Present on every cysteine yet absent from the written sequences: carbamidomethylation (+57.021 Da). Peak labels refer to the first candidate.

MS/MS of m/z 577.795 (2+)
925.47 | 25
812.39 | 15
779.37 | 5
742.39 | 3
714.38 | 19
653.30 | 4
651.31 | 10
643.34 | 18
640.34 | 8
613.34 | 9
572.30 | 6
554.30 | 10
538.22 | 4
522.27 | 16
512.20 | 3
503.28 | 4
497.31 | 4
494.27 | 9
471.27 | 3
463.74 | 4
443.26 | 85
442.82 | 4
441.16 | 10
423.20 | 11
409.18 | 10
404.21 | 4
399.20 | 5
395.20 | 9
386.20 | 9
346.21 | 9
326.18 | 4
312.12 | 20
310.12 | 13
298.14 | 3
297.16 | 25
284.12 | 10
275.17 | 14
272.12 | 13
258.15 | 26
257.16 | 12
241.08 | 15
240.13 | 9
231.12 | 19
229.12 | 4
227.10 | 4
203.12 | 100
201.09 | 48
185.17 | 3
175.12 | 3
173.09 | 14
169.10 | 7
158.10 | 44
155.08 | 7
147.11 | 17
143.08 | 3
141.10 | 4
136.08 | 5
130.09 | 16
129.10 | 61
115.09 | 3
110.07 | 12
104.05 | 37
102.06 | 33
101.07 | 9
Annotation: 102.06 imm. E, 175.12 y1, 229.12 b2, 298.14 b3-H2O, 326.18 y3-NH3, 463.74 y10++, 471.27 y5, 613.34 y7, 742.39 y8, 812.39 b9
First choice: IDSPEAAGAPAR
How sure: 90%
Also possible: -
Mods: none
Intensity explained: 8%
Bonds covered: 6 of 11
Precursor neutral mass: 1153.575 Da
Probable second peptide in the scan: MVLGDHVEQK/2 at m/z 578.30, with 147.11 y1, 231.12 b2, 275.17 y2, 404.21 y3, 503.28 y4, 640.34 y5, 925.47 y8

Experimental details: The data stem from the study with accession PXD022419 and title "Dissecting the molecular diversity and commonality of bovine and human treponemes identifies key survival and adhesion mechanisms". Sample conditions: material: cell pellet. Digested with trypsin. Source instrument: Q Exactive.